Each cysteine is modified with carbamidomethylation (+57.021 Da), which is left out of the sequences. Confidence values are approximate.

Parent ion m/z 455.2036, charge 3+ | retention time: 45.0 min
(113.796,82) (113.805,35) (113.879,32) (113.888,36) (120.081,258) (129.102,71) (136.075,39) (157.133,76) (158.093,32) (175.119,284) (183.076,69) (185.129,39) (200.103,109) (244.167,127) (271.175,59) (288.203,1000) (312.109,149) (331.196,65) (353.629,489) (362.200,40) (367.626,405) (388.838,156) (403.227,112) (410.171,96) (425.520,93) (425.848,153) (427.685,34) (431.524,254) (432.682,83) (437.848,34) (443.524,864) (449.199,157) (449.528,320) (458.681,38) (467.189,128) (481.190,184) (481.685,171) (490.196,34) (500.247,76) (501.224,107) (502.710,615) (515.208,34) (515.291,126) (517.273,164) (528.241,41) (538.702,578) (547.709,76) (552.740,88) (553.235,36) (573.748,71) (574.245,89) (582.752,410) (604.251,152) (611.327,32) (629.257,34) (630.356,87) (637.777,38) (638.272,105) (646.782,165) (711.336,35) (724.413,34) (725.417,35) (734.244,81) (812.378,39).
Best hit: AQYFGELNDLR with a calcium ion in place of two protons (+37.947 Da) (unlocalised)
Match probability: 90%
Not ruled out: none close
Protein's organism: Psylliodes chrysocephalus
Measured neutral mass: 1362.589 Da
Peak identities: 288.20: y2, 582.75: y9++, 449.53: parent-NH3+++, 175.12: y1, 120.08: immonium F, 431.52: y10+++, 646.78: y10++, 517.27: y4, 449.20: parent-H2O+++, 388.84: y9+++, 403.23: y3, 200.10: b2, 501.22: y8++, 638.27: y10-NH3++, 574.25: y9-NH3++, 630.36: y5, 734.24: b6, 500.25: y4-NH3, 573.75: y9-H2O++, 183.08: b2-NH3, 271.18: y2-NH3, 136.08: immonium Y, 637.78: y10-H2O++, 427.69: y7++, 158.09: y1-NH3

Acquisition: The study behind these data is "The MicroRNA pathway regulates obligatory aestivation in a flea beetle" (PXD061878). The sample derives from Psylliodes chrysocephalus. Sample conditions: material: whole body, adult females (pool of 4). Digest: trypsin. Fragmentation was carried out by HCD, with Q Exactive as the instrument.